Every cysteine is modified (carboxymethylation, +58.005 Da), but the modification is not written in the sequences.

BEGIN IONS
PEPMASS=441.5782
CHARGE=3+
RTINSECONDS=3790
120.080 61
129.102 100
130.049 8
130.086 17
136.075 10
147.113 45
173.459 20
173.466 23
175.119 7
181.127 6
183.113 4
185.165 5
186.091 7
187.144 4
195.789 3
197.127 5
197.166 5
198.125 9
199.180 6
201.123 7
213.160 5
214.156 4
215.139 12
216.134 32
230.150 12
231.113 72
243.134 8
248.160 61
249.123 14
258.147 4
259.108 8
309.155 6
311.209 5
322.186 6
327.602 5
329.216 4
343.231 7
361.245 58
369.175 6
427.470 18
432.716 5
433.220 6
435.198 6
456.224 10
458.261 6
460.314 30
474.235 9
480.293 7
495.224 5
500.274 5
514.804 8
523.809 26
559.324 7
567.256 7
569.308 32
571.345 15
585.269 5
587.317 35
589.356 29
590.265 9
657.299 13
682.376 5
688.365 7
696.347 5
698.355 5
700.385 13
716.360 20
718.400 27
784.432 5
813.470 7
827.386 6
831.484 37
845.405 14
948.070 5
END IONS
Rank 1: EFSKLEEVLTK [0.99]
Modified residues: none
Chemical formula: C60H99N13O20
Mass error: -0.1 ppm
Share of listed intensity explained: 68%
Peak assignments: 120.080 -> imm. F, 129.102 -> y1-H2O, 130.086 -> y1-NH3, 147.113 -> y1, 181.127 -> y3^2+, 185.165 -> VL-CO internal, 187.144 -> LT-CO internal, 197.127 -> LT-H2O internal, 198.125 -> SK-H2O internal, 213.160 -> VL internal, 215.139 -> LT internal, 216.134 -> SK internal, 230.150 -> y2-H2O, 243.134 -> LE internal, 248.160 -> y2, 249.123 -> a2, 259.108 -> b2-H2O, 311.209 -> SKL-H2O internal, 329.216 -> SKL internal, 343.231 -> y3-H2O, 361.245 -> y3, 458.261 -> SKLE internal, 460.314 -> y4, 474.235 -> b4-H2O, 480.293 -> y8^2+, 500.274 -> KLEE internal, 514.804 -> y9-H2O^2+, 523.809 -> y9^2+, 571.345 -> y5-H2O, 587.317 -> b5-H2O, 589.356 -> y5, 700.385 -> y6-H2O, 716.360 -> b6-H2O, 718.400 -> y6, 813.470 -> y7-H2O, 831.484 -> y7, 845.405 -> b7-H2O

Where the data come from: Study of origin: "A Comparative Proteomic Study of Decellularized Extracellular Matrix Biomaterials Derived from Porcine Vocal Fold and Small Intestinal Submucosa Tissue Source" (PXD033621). Material from Sus scrofa was analysed. Recorded for this sample: material: vocal fold; treatment: decellularized. The digest was prepared with trypsin. Measured on Orbitrap Fusion.